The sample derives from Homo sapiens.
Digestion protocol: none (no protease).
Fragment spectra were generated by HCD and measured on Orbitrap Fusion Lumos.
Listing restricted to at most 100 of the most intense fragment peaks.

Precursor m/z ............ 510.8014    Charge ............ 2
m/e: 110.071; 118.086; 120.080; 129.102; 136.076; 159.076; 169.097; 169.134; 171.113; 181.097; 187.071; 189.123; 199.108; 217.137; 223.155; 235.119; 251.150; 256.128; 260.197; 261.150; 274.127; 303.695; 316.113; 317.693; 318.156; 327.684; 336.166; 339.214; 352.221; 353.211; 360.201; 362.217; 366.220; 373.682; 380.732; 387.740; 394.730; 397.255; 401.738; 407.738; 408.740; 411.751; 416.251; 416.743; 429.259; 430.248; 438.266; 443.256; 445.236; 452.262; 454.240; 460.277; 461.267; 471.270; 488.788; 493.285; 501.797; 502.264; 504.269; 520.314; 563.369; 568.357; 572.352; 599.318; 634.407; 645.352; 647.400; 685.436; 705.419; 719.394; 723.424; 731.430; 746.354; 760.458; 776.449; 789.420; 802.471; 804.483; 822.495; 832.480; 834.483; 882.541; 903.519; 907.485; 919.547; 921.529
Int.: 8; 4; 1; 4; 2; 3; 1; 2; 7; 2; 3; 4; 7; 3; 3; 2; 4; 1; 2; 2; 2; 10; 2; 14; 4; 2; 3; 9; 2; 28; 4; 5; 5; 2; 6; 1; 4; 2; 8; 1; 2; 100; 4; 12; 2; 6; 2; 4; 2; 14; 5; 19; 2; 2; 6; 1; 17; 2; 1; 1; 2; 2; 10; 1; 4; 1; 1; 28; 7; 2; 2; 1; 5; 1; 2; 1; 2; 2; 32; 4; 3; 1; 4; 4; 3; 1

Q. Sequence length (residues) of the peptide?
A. It has 9 residues.

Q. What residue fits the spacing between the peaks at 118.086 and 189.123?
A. The distance between the peaks is 71.037, which fits the residue mass of alanine (A), 71.037.

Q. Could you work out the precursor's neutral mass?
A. Computed: 1019.588 Da. Method: (m/z − 1.00728) × 2.

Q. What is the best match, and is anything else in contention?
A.
#1 TPHLRNLAV 99%

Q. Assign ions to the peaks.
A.
| m/z | ion |
|---|---|
| 110.071 | immonium H |
| 118.086 | y1 |
| 171.113 | a2 |
| 181.097 | b2-H2O |
| 189.123 | y2 |
| 199.108 | b2 |
| 223.155 | internal HL-CO |
| 235.119 | internal PH |
| 251.150 | internal HL |
| 318.156 | b3-H2O |
| 336.166 | b3 |
| 360.201 | b6++ |
| 407.738 | b7-H2O++ |
| 411.751 | y7++ |
| 416.251 | y4 |
| 416.743 | b7++ |
| 443.256 | b8-H2O++ |
| 452.262 | b8++ |
| 460.277 | y8++ |
| 501.797 | p-H2O++ |
| 572.352 | y5 |
| 685.436 | y6 |
| 719.394 | b6 |
| 731.430 | internal PHLRNL |
| 804.483 | a7 |
| 822.495 | y7 |
| 832.480 | b7 |
| 903.519 | b8 |
| 919.547 | y8 |